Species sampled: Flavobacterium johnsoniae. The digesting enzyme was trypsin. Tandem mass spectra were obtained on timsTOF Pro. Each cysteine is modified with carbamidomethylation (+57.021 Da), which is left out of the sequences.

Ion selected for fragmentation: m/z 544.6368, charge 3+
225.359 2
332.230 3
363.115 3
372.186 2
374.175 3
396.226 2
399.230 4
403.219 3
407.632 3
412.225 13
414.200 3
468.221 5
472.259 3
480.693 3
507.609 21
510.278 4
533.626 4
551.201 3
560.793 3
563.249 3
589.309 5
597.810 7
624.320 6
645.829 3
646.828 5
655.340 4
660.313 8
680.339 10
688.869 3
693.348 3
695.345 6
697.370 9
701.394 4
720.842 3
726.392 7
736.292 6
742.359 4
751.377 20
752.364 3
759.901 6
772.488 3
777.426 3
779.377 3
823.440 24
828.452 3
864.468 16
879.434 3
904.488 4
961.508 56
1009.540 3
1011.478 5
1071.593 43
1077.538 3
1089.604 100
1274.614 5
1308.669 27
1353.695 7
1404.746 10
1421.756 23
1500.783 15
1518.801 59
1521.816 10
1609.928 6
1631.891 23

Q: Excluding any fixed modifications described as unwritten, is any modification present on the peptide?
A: None to report.

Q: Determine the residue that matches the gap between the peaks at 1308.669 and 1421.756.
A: The observed gap, 113.087, agrees with the residue mass of leucine or isoleucine (L/I), 113.084.

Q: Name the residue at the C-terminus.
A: K (lysine).

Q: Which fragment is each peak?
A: 332.230 y3 | 372.186 int. GQSV | 403.219 y7-H2O^2 | 412.225 y7^2 | 560.793 y10-NH3^2 | 589.309 y11-NH3^2 | 597.810 y11^2 | 645.829 y12-H2O^2 | 693.348 b7-NH3 | 726.392 y6 | 759.901 y14^2 | 823.440 y7 | 904.488 y8-H2O | 1009.540 y9 | 1308.669 y12 | 1404.746 y13-NH3 | 1421.756 y13 | 1500.783 y14-H2O | 1518.801 y14 | 1631.891 precursor

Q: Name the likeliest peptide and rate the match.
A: IPLNGQSVPHEQKGK
Confidence: secure
Apparently also in the isolation window: KPIAGAYVDR/2 at m/z 545.31, with 680.339 y6 | 701.394 b7 | 751.377 y7 | 961.508 y9